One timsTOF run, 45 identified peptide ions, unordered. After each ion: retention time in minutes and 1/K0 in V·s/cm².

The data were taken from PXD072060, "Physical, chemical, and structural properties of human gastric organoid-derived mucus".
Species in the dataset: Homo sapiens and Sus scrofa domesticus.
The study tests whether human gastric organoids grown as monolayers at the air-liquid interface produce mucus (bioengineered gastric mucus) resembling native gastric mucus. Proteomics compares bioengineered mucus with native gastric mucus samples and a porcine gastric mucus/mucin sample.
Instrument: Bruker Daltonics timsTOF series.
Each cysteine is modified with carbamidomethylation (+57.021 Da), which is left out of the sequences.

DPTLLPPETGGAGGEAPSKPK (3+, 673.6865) RT 28.4 min; 1/K0 = 0.947
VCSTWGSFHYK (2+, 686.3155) RT 28.9 min; 1/K0 = 0.936
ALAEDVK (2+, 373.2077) RT 9.0 min; 1/K0 = 0.712
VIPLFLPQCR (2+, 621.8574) RT 46.5 min; 1/K0 = 0.879
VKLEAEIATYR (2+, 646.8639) RT 30.2 min; 1/K0 = 0.904
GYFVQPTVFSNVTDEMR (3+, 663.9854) RT 53.7 min; 1/K0 = 0.832
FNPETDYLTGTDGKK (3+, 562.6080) RT 28.1 min; 1/K0 = 0.790
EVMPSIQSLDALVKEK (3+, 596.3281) RT 55.1 min; 1/K0 = 0.883
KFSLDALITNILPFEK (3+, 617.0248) RT 77.0 min; 1/K0 = 0.802
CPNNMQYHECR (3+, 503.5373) RT 10.5 min; 1/K0 = 0.776
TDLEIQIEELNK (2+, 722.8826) RT 41.6 min; 1/K0 = 0.938
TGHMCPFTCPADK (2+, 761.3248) RT 20.7 min; 1/K0 = 0.967
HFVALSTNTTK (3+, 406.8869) RT 18.6 min; 1/K0 = 0.727
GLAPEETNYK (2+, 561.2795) RT 17.2 min; 1/K0 = 0.820
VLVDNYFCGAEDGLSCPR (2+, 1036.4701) RT 44.2 min; 1/K0 = 1.121
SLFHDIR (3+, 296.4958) RT 22.9 min; 1/K0 = 0.652
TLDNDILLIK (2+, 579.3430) RT 42.6 min; 1/K0 = 0.865
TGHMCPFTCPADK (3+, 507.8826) RT 20.6 min; 1/K0 = 0.736
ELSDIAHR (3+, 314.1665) RT 12.9 min; 1/K0 = 0.651
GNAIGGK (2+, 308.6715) RT 2.0 min; 1/K0 = 0.663
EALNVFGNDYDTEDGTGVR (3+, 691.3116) RT 39.1 min; 1/K0 = 0.870
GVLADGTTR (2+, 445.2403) RT 10.6 min; 1/K0 = 0.777
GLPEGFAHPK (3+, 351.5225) RT 21.9 min; 1/K0 = 0.672
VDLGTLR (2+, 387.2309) RT 22.6 min; 1/K0 = 0.727
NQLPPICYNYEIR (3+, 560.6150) RT 40.5 min; 1/K0 = 0.770
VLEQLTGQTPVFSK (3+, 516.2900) RT 38.5 min; 1/K0 = 0.749
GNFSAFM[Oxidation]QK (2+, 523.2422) RT 27.2 min; 1/K0 = 0.801
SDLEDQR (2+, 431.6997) RT 4.8 min; 1/K0 = 0.745
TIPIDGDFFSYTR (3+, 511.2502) RT 49.5 min; 1/K0 = 0.767
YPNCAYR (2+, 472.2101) RT 11.8 min; 1/K0 = 0.798
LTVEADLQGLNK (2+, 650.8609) RT 34.8 min; 1/K0 = 0.916
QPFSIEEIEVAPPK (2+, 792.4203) RT 46.5 min; 1/K0 = 0.992
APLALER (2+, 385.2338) RT 17.9 min; 1/K0 = 0.741
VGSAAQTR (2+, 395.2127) RT 1.9 min; 1/K0 = 0.728
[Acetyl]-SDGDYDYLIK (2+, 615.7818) RT 35.3 min; 1/K0 = 0.887
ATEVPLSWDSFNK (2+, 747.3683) RT 43.6 min; 1/K0 = 0.954
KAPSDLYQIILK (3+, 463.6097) RT 44.5 min; 1/K0 = 0.715
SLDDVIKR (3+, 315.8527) RT 20.4 min; 1/K0 = 0.668
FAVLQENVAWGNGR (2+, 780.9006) RT 41.6 min; 1/K0 = 0.973
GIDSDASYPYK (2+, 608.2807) RT 20.4 min; 1/K0 = 0.862
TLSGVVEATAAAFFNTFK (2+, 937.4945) RT 85.5 min; 1/K0 = 1.108
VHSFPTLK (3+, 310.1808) RT 21.3 min; 1/K0 = 0.631
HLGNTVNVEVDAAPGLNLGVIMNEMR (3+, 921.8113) RT 66.3 min; 1/K0 = 0.960
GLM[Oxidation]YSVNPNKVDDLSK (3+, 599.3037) RT 31.6 min; 1/K0 = 0.768
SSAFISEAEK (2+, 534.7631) RT 18.9 min; 1/K0 = 0.804